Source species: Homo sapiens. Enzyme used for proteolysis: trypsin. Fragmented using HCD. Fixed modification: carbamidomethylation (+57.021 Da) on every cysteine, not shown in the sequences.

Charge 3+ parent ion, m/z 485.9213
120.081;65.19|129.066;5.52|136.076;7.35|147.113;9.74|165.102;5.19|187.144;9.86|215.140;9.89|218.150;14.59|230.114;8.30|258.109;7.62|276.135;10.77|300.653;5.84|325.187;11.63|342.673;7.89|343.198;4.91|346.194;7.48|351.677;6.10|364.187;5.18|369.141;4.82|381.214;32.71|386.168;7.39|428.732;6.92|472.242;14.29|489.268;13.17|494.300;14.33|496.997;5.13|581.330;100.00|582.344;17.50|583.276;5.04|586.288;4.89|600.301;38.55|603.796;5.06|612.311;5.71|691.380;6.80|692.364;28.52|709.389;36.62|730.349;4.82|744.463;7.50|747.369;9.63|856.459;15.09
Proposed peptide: ITQQ[Deamidated]QFQSIYAK (prob. 90%)
Monoisotopic mass: 1454.7405 Da | Matched intensity: 85% | Bond coverage: 10 of 11 | Source protein: Recoverin (RCVRN, P35243) | Residues: 44-55
Identified fragments:
120.081;65.19 (imm. F)|129.066;5.52 (?)|136.076;7.35 (imm. Y)|147.113;9.74 (y1)|165.102;5.19 (?)|187.144;9.86 (a2)|215.140;9.89 (b2)|218.150;14.59 (y2)|230.114;8.30 (int(TQ))|258.109;7.62 (int(QQ[Deamidated]))|276.135;10.77 (int(QF))|300.653;5.84 (?)|325.187;11.63 (b3-H2O)|342.673;7.89 (?)|343.198;4.91 (b3)|346.194;7.48 (y6-H2O(2+))|351.677;6.10 (?)|364.187;5.18 (y3-NH3)|369.141;4.82 (?)|381.214;32.71 (y3)|386.168;7.39 (int(QQ[Deamidated]Q))|428.732;6.92 (y7(2+))|472.242;14.29 (b4)|489.268;13.17 (?)|494.300;14.33 (y4)|496.997;5.13 (?)|581.330;100.00 (y5)|582.344;17.50 (?)|583.276;5.04 (b5-NH3)|586.288;4.89 (?)|600.301;38.55 (b5)|603.796;5.06 (?)|612.311;5.71 (y10-H2O(2+))|691.380;6.80 (y6-H2O)|692.364;28.52 (y6-NH3)|709.389;36.62 (y6)|730.349;4.82 (b6-NH3)|744.463;7.50 (?)|747.369;9.63 (b6)|856.459;15.09 (y7)